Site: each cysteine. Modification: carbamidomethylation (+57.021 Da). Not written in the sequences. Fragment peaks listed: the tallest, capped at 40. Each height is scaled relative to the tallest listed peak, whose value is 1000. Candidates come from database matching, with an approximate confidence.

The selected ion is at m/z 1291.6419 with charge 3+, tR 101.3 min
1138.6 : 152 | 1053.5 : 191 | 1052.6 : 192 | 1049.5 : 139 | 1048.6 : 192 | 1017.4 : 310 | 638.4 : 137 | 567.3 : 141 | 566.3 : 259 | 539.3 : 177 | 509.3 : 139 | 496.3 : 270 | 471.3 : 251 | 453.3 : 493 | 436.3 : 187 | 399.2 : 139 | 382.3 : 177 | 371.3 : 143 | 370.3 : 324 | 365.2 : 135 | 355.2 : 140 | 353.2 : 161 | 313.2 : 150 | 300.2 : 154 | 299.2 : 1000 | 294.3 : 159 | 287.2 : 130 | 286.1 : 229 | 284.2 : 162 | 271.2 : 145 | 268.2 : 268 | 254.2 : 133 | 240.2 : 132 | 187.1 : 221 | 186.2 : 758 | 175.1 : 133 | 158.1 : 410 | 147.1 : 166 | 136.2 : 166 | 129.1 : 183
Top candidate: NALATLAQDQEASLGDNKPADDLLNLEGLDRDMAFK (good, 90%)
Chemical formula: C164H266N46O60S; Precursor mass error: +3.6 ppm; Explained intensity: 59%; Cleavages seen: 10 of 35; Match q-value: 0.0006; Measured neutral mass: 3871.904 Da
Peaks accounted for: 299.2 b3; 186.2 b2; 453.3 b5-H2O; 158.1 a2; 370.3 b4; 1017.4 y18^2+; 496.3 y4; 566.3 b6-H2O; 471.3 b5; 1052.6 y9; 129.1 y1-H2O; 147.1 y1; 353.2 b4-NH3; 294.3 y2; 271.2 a3; 638.4 b7-NH3; 365.2 y3

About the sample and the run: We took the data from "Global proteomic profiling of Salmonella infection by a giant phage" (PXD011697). Source species: Salmonella phage SPN3US. Sample details: material: cells; medium: M9CA medium with glucose. Digestion enzyme: trypsin. Instrument used: Orbitrap Fusion Lumos. Fragment tolerance: 0.5 m/z.